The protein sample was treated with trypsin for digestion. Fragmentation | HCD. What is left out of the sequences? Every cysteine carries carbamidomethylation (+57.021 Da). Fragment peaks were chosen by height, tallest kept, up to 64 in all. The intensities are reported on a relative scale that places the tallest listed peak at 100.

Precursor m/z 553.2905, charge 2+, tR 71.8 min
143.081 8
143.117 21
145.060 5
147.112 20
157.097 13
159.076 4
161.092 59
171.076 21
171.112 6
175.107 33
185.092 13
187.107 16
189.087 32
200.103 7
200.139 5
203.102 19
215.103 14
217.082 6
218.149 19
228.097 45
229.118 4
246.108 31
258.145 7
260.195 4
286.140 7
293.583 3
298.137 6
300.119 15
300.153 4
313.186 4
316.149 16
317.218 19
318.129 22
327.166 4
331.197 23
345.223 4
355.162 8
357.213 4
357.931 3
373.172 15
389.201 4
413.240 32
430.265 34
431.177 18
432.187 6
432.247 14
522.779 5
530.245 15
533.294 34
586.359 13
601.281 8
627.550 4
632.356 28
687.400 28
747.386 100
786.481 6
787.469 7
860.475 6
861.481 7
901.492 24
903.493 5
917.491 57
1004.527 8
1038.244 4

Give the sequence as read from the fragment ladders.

The precursor ion at m/z 553.2905 carries charge 2+, so its neutral mass is 1104.566 Da.

Start at 19.018 (water plus a proton) and follow the y series from the C-terminus:
y1 147.112: +128.094 = K
y2 218.149: +71.037 = A
y3 317.218: +99.069 = V
y4 432.247: +115.029 = D
y5 533.294: +101.047 = T
y6 632.356: +99.062 = V
y7 747.386: +115.030 = D
y8 860.475: +113.089 = L/I
y9 917.491: +57.016 = G
y10 1004.527: +87.036 = S
From the end of the y ladder to the whole peptide (MH+): 101.05 = T

From the N-terminus, the b series, with one proton (1.007) as its origin:
b2 189.087: +188.080 = a gap, perhaps G + M, or S + T
b3 246.108: +57.021 = G

The peptide comes out as TSGIDVTDVAK, calculated mass 1104.566 Da. The ladders do not distinguish L from I.

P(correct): 0.99
Annotation: 143.12 internal GI-CO, 145.06 internal SG, 147.11 y1, 161.09 a2, 171.08 b2-H2O, 171.11 internal GI, 187.11 internal DV-CO, 189.09 b2, 200.14 y2-H2O, 215.10 internal DV, 217.08 internal TD, 218.15 y2, 228.10 b3-H2O, 229.12 internal ID, 246.11 b3, 258.15 y5-H2O²⁺, 286.14 internal GID, 298.14 internal DVT-H2O, 316.15 internal DVT, 317.22 y3, 373.17 internal SGID, 431.18 internal DVTD, 432.25 y4, 533.29 y5, 632.36 y6, 747.39 y7, 860.48 y8, 917.49 y9, 1004.53 y10